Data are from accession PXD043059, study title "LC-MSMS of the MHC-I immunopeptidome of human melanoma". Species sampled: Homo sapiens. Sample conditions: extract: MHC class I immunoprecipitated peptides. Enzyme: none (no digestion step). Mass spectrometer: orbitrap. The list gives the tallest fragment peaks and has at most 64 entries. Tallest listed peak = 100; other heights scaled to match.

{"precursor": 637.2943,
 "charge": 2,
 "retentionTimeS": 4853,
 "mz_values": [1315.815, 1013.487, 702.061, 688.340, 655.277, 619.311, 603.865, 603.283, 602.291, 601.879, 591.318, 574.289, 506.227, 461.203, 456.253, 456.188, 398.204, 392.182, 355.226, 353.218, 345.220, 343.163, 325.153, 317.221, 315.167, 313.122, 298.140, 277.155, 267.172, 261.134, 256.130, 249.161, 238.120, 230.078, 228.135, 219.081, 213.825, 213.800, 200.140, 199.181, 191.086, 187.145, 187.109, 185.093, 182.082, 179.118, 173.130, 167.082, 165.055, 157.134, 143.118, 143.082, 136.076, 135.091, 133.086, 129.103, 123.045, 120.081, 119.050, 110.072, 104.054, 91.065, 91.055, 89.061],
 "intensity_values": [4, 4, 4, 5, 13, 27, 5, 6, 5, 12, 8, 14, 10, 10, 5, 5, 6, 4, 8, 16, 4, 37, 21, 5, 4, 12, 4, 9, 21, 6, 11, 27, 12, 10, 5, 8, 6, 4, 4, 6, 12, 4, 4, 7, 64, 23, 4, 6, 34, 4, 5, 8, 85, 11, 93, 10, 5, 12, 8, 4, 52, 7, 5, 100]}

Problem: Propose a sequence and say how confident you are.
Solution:
- YLDNLPSASMY, probability 99%

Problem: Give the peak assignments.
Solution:
136.076: immonium Y
182.082: y1
104.054: immonium M
343.163: LDN internal
249.161: a2
619.311: b5
655.277: y6
313.122: y2
238.120: PSA-H2O internal
256.130: PSA internal
506.227: b4
277.155: b2
591.318: a5
392.182: b3